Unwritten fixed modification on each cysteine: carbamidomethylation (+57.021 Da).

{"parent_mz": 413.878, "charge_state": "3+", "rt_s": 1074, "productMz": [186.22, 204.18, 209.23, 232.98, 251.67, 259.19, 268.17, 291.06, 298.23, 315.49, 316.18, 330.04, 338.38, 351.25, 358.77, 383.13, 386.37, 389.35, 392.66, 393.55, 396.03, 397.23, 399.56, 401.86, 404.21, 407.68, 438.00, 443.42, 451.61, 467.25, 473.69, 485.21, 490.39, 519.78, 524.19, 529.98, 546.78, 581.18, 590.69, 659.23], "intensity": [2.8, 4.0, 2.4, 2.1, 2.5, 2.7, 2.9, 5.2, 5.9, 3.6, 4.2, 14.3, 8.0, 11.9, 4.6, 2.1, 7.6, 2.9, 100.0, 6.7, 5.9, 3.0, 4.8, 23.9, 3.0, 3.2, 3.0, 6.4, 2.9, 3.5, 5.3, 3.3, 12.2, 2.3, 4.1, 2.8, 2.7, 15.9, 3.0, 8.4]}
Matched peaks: y3 +EYR = 467.25, y5 +GG = 581.18, y8++ +RIE = 490.39, y9++ +L = 546.78, b5 = 659.23, b5++ = 330.04
Plausible peptides: {"M[+15.9949]LRIEGGEYR": "99%"}
Modifications: oxidation on M1
Molecular formula: C52H86N16O17S
Calculated monoisotopic mass: 1238.6078 Da
Bond coverage: 4 of 9
Observed mass: 1238.612 Da

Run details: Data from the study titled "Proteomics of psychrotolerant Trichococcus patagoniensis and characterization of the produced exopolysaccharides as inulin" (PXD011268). The sample analysed here came from Trichococcus patagoniensis. Conditions of this sample: strain: DSM 18806T; material: cells; treatment: growth at 0 °C; extract: French press lysate, in-gel tryptic digest; fraction: gel slice d. Proteins were proteolysed with trypsin. Mass spectrometer: LTQ Orbitrap. Fragmentation method: CID. Expect fragment mass errors of up to 0.5 m/z.